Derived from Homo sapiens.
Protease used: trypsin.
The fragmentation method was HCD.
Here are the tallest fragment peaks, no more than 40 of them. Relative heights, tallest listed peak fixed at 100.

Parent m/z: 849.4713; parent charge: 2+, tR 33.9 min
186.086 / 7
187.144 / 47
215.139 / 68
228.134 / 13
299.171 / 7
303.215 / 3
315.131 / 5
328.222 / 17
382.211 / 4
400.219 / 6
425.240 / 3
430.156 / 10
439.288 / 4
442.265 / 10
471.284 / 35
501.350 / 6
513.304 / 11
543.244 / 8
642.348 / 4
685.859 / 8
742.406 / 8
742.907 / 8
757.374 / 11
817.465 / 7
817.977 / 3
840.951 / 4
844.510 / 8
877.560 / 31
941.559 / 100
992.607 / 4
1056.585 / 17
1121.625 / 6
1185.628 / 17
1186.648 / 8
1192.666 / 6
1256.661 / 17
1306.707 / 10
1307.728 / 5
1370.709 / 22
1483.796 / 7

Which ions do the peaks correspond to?
303.215 y2 +RK
501.350 y4 +VV
844.510 y7 +PM(ox)V
941.559 y8 +P
471.284 y8++
1056.585 y9 +D
1185.628 y10 +E
1256.661 y11 +A
1370.709 y12 +N
685.859 y12++
1483.796 y13 +I
742.406 y13++
215.139 b2 +TL
328.222 b3 +I
442.265 b4 +N
513.304 b5 +A
642.348 b6 +E
757.374 b7 +D
877.560 y8-CH4SO
439.288 y8-CH4SO++
1121.625 y10-CH4SO
1192.666 y11-CH4SO
1306.707 y12-CH4SO
425.240 b4-NH3
187.144 a2
817.465 p-CH4SO++
840.951 p-NH3++
186.086 internal NA
228.134 internal IN
299.171 internal INA
315.131 internal NAE
430.156 internal NAED
742.907 y13++ iso1

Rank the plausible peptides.
TLINAEDPPM(ox)VVVRK
Match probability: 90%
Competing matches: none in contention

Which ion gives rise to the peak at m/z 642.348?
m/z 642.348 is labelled b6, which refers to the first 6 residues (TLINAE), charge 1+.